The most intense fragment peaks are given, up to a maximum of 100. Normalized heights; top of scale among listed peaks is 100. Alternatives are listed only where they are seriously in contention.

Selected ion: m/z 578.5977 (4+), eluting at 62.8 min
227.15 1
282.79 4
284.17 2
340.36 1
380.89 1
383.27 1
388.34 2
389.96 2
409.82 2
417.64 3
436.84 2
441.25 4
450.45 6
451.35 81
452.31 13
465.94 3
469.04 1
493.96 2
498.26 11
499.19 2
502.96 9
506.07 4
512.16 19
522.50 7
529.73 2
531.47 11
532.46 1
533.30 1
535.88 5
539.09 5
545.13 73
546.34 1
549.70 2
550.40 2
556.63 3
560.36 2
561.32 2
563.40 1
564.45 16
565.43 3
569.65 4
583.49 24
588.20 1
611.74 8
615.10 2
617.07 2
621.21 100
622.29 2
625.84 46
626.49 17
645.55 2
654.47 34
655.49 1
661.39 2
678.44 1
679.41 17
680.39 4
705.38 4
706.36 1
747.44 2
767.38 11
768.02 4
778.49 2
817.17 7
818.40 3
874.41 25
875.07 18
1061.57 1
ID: [TMTpro]-VEGDLK[TMTpro]GPEVDIK[TMTpro]
Probability: 0.50
Other possibilities: [TMTpro]-VEGDLK[TMTpro]GPEVDLK[TMTpro] [0.50]
I/L variants: identical fragment masses.
Observed mass: 2310.362 Da
Assigned peaks for the leading candidate: 282.79 = y(2)^2, 389.96 = y(4)^2, 451.35 = y(1), 452.31 = y(1) isotope, 502.96 = y(6)^2, 531.47 = y(7)^2, 564.45 = y(2), 565.43 = y(2) isotope, 625.84 = b(6)^2, 645.55 = b(7)-H2O^2, 654.47 = b(7)^2, 661.39 = y(3)-H2O, 679.41 = y(3), 680.39 = y(3) isotope, 705.38 = b(4), 706.36 = b(4) isotope, 767.38 = b(9)^2, 817.17 = b(10)^2, 874.41 = b(11)^2

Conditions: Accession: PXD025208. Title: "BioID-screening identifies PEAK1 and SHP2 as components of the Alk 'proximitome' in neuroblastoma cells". Sample from Homo sapiens. Sample details: strain: neuroblastoma cell line expressing inducible ALK-BirA*; material: cells; extract: streptavidin pull-down of biotinylated proteins. Digested with trypsin. Instrument and fragmentation method: Orbitrap Fusion Lumos, CID. Fragment m/z values are accurate only to about 0.5.